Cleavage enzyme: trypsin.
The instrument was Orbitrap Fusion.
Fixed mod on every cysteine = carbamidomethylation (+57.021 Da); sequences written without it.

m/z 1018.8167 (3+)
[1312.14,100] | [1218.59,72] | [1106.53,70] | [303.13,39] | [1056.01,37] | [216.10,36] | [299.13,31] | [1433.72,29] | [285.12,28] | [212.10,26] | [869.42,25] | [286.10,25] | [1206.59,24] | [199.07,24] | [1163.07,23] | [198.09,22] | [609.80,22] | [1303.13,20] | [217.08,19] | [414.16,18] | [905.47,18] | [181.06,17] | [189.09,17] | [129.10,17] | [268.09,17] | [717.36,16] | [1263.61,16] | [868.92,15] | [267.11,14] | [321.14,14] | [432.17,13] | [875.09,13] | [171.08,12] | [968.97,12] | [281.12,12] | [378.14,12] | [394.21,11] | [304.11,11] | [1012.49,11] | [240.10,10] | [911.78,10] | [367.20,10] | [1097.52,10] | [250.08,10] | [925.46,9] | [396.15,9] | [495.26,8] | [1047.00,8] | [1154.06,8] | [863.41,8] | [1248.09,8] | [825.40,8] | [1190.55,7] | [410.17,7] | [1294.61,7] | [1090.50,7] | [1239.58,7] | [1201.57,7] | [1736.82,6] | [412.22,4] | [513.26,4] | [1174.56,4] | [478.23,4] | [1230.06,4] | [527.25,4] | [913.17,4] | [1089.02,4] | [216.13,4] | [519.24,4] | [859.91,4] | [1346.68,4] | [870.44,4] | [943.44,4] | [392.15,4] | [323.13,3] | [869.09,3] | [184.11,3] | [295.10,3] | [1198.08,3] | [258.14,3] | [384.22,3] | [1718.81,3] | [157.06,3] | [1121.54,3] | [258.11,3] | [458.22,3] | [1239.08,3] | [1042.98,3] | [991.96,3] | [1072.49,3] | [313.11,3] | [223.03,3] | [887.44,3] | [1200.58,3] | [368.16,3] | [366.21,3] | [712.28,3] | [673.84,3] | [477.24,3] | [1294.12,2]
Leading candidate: ESSQPNSLTSSSISTDSKPSESREEKEK
ID confidence: 99%
Modified residues: none | Chemical formula: C122H204N36O55 | Precursor mass error: +0.3 ppm | Matched intensity: 75% | Backbone bonds with an ion: 18 of 27 | Observed mass: 3053.428 Da
Matched peaks: 1312.14 = y24++, 1218.59 = y10, 1106.53 = y20++, 303.13 = internal SSQ, 1056.01 = y19++, 216.10 = internal SQ, 299.13 = internal PNS, 1433.72 = y12, 285.12 = internal SSQ-H2O, 212.10 = internal PN, 869.42 = y15++ M+1, 286.10 = b3-H2O, 1206.59 = y22++, 199.07 = b2-H2O, 1163.07 = y21++, 198.09 = internal SQ-H2O, 609.80 = y10++, 1303.13 = y24-H2O++, 217.08 = b2, 414.16 = b4-H2O, 905.47 = y7, 189.09 = a2, 129.10 = y1-H2O, 717.36 = y12++, 1263.61 = y23++, 868.92 = y15++, 432.17 = b4, 968.97 = y17++, 281.12 = internal PNS-H2O, 304.11 = b3, 1012.49 = y18++, 1097.52 = y20-H2O++, 925.46 = y16++, 1047.00 = y19-H2O++, 1154.06 = y21-H2O++, 825.40 = y14++, 1201.57 = y10-NH3, 1736.82 = y15, 412.22 = internal PNSL, 513.26 = internal PNSLT, 216.13 = internal SK, 859.91 = y15-H2O++, 1346.68 = y11, 184.11 = internal PN-CO, 1198.08 = y22-NH3++, 258.14 = y2-H2O, 1718.81 = y15-H2O, 1121.54 = y9, 1200.58 = y10-H2O, 712.28 = b7-H2O, 673.84 = y11++